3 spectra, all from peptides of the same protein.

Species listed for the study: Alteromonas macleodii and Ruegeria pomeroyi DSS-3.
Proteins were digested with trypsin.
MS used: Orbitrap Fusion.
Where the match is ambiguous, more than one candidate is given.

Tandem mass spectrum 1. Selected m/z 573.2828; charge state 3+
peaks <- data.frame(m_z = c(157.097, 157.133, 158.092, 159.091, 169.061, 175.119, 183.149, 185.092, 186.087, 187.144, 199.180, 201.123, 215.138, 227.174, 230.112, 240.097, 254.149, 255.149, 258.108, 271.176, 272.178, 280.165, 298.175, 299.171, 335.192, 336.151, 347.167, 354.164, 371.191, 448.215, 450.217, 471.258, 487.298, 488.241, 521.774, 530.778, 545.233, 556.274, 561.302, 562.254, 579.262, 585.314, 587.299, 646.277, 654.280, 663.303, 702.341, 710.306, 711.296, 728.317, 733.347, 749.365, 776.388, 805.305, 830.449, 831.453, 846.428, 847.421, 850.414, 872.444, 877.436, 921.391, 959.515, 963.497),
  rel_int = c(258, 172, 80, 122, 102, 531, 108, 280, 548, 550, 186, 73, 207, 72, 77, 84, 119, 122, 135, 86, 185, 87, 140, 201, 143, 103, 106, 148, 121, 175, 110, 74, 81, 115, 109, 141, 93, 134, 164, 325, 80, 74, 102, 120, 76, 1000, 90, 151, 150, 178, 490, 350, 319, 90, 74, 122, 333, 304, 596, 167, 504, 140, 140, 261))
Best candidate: QELANDGITITNTGDR (prob. 0.99)
Annotation: 158.092 is y1-NH3, 175.119 is y1, 230.112 is a2, 240.097 is b2-H2O, 258.108 is b2, 299.171 is int. LAN, 347.167 is y3, 354.164 is b3-NH3, 371.191 is b3, 448.215 is y4, 545.233 is y5-NH3, 556.274 is b5, 562.254 is y5, 646.277 is y6-NH3, 663.303 is y6, 710.306 is b7-H2O, 711.296 is b7-NH3, 728.317 is b7, 776.388 is y7, 877.436 is y8

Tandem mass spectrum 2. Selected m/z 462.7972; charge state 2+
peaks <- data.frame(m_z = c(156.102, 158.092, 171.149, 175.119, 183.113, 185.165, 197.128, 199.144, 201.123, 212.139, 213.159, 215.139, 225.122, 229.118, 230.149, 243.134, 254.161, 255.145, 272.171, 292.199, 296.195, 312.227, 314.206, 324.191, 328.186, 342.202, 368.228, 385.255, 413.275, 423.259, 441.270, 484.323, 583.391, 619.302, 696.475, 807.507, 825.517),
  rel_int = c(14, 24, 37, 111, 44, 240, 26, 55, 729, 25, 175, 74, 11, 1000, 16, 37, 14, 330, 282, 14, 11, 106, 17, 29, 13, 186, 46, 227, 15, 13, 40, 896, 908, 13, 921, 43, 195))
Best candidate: VEIVVIPR (prob. 0.99)
Annotation: 158.092 is y1-NH3, 171.149 is int. VV-CO, 175.119 is y1, 185.165 is int. IV-CO, 199.144 is int. VV, 201.123 is a2, 213.159 is int. IV, 215.139 is int. EI-CO, 225.122 is int. EI-H2O, 229.118 is b2, 243.134 is int. EI, 254.161 is y2-H2O, 255.145 is y2-NH3, 272.171 is y2, 292.199 is y5²⁺, 312.227 is int. IVV, 314.206 is a3, 324.191 is b3-H2O, 342.202 is b3, 368.228 is y3-NH3, 385.255 is y3, 413.275 is a4, 423.259 is b4-H2O, 441.270 is b4, 484.323 is y4, 583.391 is y5, 696.475 is y6, 807.507 is y7-H2O, 825.517 is y7

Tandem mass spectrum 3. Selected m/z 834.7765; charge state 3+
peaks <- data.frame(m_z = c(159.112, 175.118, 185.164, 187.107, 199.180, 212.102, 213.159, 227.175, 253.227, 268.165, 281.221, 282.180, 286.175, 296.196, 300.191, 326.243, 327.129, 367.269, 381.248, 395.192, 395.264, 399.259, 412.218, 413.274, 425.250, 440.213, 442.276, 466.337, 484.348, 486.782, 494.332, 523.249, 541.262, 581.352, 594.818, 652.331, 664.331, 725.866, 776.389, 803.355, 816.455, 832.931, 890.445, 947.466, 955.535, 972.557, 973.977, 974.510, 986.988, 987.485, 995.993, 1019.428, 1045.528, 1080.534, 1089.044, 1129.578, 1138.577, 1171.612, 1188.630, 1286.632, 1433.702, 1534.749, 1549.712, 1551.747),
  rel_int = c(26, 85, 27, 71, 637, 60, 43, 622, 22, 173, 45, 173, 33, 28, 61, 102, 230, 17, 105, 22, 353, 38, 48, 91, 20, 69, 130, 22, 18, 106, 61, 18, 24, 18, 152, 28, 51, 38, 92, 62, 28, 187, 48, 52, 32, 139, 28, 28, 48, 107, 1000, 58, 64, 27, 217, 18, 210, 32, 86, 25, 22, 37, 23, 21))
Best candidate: LIVSVPNDITFDTDSSTVRPGLR (prob. 0.99)
Annotation: 159.112 is int. VS-CO, 175.118 is y1, 185.164 is int. IV-CO, 187.107 is int. VS, 199.180 is a2, 212.102 is int. PN, 213.159 is int. IV, 227.175 is b2, 268.165 is int. PGL, 282.180 is int. IVS-H2O, 286.175 is int. VSV, 300.191 is int. IVS, 326.243 is b3, 327.129 is int. PND, 395.264 is b4-H2O, 399.259 is int. IVSV, 413.274 is b4, 425.250 is y4-NH3, 440.213 is int. PNDI, 442.276 is y4, 486.782 is y9²⁺, 494.332 is b5-H2O, 541.262 is int. PNDIT, 581.352 is y5-NH3, 594.818 is y11²⁺, 652.331 is y12²⁺, 725.866 is y13²⁺, 776.389 is y14²⁺, 832.931 is y15²⁺, 890.445 is y16²⁺, 947.466 is y17²⁺, 955.535 is y9-NH3, 972.557 is y9, 986.988 is y18-H2O²⁺, 987.485 is y18-NH3²⁺, 995.993 is y18²⁺, 1045.528 is y19²⁺, 1080.534 is y20-NH3²⁺, 1089.044 is y20²⁺, 1129.578 is y21-H2O²⁺, 1138.577 is y21²⁺, 1171.612 is y11-NH3, 1188.630 is y11, 1286.632 is y12-NH3, 1433.702 is y13-NH3, 1534.749 is y14-NH3

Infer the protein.
OmpA domain protein (SPO3576, Q5LMI7, Ruegeria pomeroyi).

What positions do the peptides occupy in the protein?
QELANDGITITNTGDR (91-106), LIVSVPNDITFDTDSSTVRPGLR (107-129), VEIVVIPR (213-220).

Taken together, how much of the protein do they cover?
Sequence coverage: 47/221 residues, 21%.